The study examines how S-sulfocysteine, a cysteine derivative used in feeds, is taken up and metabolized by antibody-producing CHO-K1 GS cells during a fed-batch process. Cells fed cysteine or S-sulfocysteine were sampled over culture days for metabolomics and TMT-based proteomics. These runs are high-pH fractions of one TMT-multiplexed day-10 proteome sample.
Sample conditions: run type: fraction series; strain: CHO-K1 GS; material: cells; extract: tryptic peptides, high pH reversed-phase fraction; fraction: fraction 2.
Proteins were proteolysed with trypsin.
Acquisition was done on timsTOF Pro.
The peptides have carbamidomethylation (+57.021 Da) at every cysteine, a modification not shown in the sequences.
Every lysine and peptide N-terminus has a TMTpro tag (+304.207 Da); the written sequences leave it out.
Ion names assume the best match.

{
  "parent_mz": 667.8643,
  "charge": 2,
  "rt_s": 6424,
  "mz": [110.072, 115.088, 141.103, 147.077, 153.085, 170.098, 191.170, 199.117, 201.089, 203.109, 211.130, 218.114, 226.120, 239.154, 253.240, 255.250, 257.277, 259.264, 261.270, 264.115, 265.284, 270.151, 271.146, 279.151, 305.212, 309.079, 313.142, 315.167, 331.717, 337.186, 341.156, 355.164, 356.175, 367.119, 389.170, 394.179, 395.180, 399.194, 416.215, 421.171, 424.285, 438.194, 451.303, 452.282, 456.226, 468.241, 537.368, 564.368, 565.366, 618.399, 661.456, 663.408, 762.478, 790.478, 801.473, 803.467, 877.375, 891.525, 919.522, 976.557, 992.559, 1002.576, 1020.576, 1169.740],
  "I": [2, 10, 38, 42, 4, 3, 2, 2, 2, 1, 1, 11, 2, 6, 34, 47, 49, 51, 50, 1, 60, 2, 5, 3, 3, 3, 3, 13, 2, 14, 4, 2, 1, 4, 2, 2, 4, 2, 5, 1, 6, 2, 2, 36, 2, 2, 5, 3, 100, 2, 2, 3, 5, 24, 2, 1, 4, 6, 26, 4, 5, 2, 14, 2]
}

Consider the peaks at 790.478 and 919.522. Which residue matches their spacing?
The interval measures 129.044 and matches glutamate (E), residue mass 129.043.

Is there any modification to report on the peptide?
No reportable modification.

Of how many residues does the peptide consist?
Its length is 9 residues.

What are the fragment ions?
147.08 [y1]; 201.09 [y2-NH3]; 218.11 [y2]; 315.17 [y3]; 355.16 [internal PQE]; 399.19 [y4-NH3]; 416.22 [y4]; 424.29 [a1]; 452.28 [b1]; 537.37 [a2]; 565.37 [b2]; 790.48 [b4]; 891.53 [a5]; 919.52 [b5]; 1020.58 [b6]

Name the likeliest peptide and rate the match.
FLPQETPAQ
Certainty: 0.99
Alternative assignments: none

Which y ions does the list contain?
y1, y2, y3 and y4.

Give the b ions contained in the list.
b1, b2, b4, b5 and b6.